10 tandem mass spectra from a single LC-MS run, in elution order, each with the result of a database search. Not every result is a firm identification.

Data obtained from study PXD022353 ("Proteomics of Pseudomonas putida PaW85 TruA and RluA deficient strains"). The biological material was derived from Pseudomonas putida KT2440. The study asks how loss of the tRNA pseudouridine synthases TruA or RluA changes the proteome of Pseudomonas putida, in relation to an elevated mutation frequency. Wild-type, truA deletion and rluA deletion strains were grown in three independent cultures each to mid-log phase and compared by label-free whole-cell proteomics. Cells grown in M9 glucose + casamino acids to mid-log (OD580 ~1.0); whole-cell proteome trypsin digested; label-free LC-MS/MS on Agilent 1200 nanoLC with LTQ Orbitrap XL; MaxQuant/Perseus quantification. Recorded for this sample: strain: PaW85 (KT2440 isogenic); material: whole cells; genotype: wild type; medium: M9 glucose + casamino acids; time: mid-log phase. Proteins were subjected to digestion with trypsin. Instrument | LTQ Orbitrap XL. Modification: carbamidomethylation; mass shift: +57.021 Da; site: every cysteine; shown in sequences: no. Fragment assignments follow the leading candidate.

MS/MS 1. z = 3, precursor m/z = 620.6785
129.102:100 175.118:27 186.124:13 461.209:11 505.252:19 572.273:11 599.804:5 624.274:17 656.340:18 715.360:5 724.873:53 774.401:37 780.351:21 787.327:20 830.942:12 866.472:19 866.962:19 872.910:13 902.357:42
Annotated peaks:
mz,ion
175.12,y1
599.80,y10²⁺
656.34,y11²⁺
724.87,y12²⁺
774.40,y13²⁺
830.94,y14²⁺
866.47,y15²⁺
Possible sequences:
- KAIVHLYNATSPSFRR - 90%
Probable second peptide in the scan: IGKAETDLKDYYGNDR (3+), giving y4 461.21, y5 624.27, b7 715.36, y7 902.36

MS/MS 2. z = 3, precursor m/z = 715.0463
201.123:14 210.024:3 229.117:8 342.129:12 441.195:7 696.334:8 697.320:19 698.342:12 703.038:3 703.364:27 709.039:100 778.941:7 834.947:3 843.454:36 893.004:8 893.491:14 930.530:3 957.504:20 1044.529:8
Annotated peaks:
mz,ion
703.36,y6
930.53,y8
778.94,y13²⁺
843.45,y14²⁺
893.00,y15²⁺
957.50,y16²⁺
834.95,y14-NH3²⁺
342.13,b3-NH3
441.20,b4-NH3
697.32,b6-H2O
709.04,parent-H2O³⁺
Possible sequences:
- QTEVEQLEQKKVEQEAVK - 90%

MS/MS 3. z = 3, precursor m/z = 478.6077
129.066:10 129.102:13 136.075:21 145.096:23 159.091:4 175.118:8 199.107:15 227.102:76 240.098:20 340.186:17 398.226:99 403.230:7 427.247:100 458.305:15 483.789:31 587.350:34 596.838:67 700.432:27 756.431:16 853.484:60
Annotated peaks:
mz,ion
175.12,y1
403.23,y3
756.43,y6
853.48,y7
427.25,y7²⁺
483.79,y8²⁺
596.84,y10²⁺
398.23,y10³⁺
129.07,b2
199.11,internal-PE-CO
227.10,internal-PE
340.19,internal-LPE
Possible sequences:
- AGLPELPPQKVER - 99%

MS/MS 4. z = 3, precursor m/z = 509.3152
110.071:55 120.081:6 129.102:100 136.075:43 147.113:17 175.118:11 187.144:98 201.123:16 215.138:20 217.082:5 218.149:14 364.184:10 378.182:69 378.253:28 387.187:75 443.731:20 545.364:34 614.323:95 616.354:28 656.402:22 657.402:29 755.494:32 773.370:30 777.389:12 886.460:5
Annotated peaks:
mz,ion
147.11,y1
218.15,y2
545.36,y5
755.49,y7
378.25,y7²⁺
656.40,y12²⁺
215.14,b2
129.10,y1-H2O
201.12,y2-NH3
187.14,a2
Possible sequences:
- TLKGEKNPLTIIAK - 45%
- TLKGEKNPLTLIAK - 45%
The I/L forms fit the peaks equally well.

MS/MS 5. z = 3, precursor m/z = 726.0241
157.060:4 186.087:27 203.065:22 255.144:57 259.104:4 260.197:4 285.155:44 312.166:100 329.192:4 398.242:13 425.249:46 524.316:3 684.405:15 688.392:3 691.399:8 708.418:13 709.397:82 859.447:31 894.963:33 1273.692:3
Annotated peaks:
mz,ion
260.20,y2
1273.69,y11
859.45,y15²⁺
894.96,y16²⁺
203.07,b2
Possible sequences:
- SDGQASDLESEQEVDKVVLK - 90%

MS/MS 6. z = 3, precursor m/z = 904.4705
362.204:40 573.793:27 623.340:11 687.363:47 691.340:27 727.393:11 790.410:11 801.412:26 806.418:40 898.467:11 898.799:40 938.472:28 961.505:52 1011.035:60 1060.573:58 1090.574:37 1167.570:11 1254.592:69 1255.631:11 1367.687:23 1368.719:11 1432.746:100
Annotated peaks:
mz,ion
362.20,y3
687.36,y6
801.41,y7
938.47,y8
1167.57,y10
1254.59,y11
1367.69,y12
961.51,y18²⁺
1011.04,y19²⁺
1060.57,y20²⁺
691.34,b6
790.41,b7
573.79,b11²⁺
898.47,parent-H2O³⁺
898.80,parent-NH3³⁺
Possible sequences:
- YENGKVVGIDAVVLSTQHNPEVSQK - 90%

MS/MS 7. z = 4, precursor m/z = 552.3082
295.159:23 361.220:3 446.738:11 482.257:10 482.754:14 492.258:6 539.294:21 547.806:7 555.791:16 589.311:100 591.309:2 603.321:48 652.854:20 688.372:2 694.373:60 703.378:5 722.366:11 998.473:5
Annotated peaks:
mz,ion
361.22,y3
492.26,y4
589.31,y5
295.16,y5²⁺
688.37,y6
482.75,b9²⁺
539.29,b10²⁺
603.32,b11²⁺
652.85,b12²⁺
703.38,b13²⁺
694.37,b13-H2O²⁺
547.81,parent-H2O⁴⁺
Possible sequences:
- ARLEQAHTGLQVTLVPMVSR - 90%

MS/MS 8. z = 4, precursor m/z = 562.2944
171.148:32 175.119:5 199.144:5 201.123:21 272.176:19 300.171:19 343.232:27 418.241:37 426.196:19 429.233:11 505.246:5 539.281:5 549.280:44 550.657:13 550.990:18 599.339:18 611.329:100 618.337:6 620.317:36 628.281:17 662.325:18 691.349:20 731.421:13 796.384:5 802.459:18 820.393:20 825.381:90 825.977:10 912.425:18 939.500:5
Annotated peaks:
mz,ion
175.12,y1
505.25,y4
618.34,y5
731.42,y6
802.46,y7
939.50,y8
611.33,y11²⁺
628.28,b5
912.43,b8
691.35,b19³⁺
Possible sequences:
- NTHQFINGLPANHALLWGSR - 90%

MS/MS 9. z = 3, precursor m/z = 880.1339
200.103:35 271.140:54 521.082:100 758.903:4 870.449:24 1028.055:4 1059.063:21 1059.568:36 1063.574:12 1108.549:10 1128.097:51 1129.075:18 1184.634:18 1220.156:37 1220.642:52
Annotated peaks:
mz,ion
1028.06,y17²⁺
1063.57,y18²⁺
1128.10,y19²⁺
1184.63,y20²⁺
1220.16,y21²⁺
200.10,b2
271.14,b3
Possible sequences:
- AQAIEALQNSPLRWDQLDSLKNK - 60%
- other - 40%

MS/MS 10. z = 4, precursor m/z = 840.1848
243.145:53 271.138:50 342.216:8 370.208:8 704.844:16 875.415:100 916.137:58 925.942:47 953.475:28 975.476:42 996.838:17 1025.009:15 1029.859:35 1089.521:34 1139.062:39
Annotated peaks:
mz,ion
704.84,y12²⁺
875.42,y15²⁺
925.94,y16²⁺
975.48,y17²⁺
1025.01,y18²⁺
1089.52,y19²⁺
1139.06,y20²⁺
916.14,y24³⁺
996.84,y26³⁺
1029.86,y27³⁺
271.14,b4
370.21,b5
243.15,a4
342.22,a5
Possible sequences:
- GGGVVLEPIMKVEVVTPEDYLGDVMGDLNRR - 90%